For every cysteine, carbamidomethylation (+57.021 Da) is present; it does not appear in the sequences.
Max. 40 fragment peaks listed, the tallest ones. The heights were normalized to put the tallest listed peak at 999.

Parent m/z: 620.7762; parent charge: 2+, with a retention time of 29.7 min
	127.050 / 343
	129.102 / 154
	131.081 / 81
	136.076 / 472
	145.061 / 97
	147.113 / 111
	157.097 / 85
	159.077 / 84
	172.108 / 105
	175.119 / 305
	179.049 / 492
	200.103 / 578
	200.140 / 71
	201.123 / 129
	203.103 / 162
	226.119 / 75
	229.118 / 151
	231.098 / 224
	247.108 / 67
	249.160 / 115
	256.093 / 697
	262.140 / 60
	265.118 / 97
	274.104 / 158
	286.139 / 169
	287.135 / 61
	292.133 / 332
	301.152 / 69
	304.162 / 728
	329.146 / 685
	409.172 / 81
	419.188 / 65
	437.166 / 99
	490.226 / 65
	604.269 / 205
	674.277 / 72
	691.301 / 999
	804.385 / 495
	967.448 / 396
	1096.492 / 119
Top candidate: (carb)-TEYLSNADER
Probability correct: 99%
Chemical formula: C50H77N15O22 | Calculated mass: 1239.5368 Da | Error: +0.9 ppm | Taxon: Homo sapiens | Observed mass: 1239.538 Da
Marked peaks: [(136.08, "immonium Y"), (145.06, "b1+"), (175.12, "y1+"), (201.12, "int LS"), (256.09, "b2-H2O+"), (274.10, "b2+"), (287.14, "y2-NH3+"), (304.16, "y2+"), (409.17, "a3+"), (419.19, "y3+"), (437.17, "b3+"), (490.23, "y4+"), (604.27, "y5+"), (674.28, "y6-NH3+"), (691.30, "y6+"), (804.39, "y7+"), (967.45, "y8+"), (1096.49, "y9+")]

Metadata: Taxonomy: Homo sapiens. Experimental condition: clinical group: histologically normal; time: adult; material: monocytes; extract: basic reversed-phase peptide fractionation; method: basic reversed-phase fractionation, LTQ Orbitrap Elite; fraction: 10. The protease here was trypsin. Fragmentation = HCD.